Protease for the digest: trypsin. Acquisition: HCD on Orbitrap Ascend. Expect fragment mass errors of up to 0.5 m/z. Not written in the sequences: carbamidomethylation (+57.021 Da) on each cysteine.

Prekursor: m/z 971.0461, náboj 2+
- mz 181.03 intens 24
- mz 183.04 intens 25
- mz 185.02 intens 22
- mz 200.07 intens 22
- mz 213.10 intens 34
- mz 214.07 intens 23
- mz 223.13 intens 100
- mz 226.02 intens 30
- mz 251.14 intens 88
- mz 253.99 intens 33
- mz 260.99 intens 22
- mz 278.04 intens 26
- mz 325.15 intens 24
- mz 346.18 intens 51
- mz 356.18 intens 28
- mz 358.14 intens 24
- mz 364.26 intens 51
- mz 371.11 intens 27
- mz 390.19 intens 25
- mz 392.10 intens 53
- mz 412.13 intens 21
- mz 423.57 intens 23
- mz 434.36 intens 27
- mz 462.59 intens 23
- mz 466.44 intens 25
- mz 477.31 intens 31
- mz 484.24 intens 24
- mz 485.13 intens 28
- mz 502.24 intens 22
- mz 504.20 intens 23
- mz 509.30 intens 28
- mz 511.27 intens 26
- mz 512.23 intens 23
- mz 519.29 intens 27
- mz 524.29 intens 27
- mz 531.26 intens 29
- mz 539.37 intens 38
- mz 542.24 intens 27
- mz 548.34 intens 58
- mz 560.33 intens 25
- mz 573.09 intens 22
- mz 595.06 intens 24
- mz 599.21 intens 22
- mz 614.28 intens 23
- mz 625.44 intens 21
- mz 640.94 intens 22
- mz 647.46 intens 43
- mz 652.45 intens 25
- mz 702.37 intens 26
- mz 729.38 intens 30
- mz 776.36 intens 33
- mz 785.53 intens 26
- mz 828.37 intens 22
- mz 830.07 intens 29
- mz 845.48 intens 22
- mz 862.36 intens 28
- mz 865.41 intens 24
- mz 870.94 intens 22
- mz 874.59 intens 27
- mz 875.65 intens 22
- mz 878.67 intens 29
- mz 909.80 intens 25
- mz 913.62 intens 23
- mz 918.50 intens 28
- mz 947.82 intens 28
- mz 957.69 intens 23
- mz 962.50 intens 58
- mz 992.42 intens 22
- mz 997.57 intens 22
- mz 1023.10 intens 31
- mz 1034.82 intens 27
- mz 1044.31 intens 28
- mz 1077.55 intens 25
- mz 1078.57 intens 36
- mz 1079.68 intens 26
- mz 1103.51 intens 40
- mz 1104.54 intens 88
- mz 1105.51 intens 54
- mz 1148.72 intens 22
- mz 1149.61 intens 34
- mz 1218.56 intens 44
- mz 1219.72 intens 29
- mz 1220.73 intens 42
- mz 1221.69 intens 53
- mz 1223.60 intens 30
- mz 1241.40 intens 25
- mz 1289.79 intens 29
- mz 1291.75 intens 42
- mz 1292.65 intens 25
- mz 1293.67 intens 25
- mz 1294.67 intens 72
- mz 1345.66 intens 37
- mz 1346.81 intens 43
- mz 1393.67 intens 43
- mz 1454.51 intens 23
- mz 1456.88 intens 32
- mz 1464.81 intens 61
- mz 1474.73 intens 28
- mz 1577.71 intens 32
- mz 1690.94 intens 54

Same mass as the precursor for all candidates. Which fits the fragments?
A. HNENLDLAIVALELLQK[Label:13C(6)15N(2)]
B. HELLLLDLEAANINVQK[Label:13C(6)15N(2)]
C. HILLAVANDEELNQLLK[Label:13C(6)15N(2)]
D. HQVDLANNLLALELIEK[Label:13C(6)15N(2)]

C: HILLAVANDEELNQLLK[Label:13C(6)15N(2)]. The b and y ion matches total 8 for A, 4 for B, 15 for C and 1 for D.

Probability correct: 0.99
Matched peaks: 223.13 a_2 | 251.14 b_2 | 346.18 b_3-H2O | 364.26 b_3 | 477.31 b_4 | 509.30 y_4 | 548.34 b_5 | 647.46 b_6 | 865.41 y_7 | 962.50 precursor-H2O(2+) | 1223.60 y_10 | 1294.67 y_11 | 1393.67 y_12 | 1464.81 y_13 | 1577.71 y_14 | 1690.94 y_15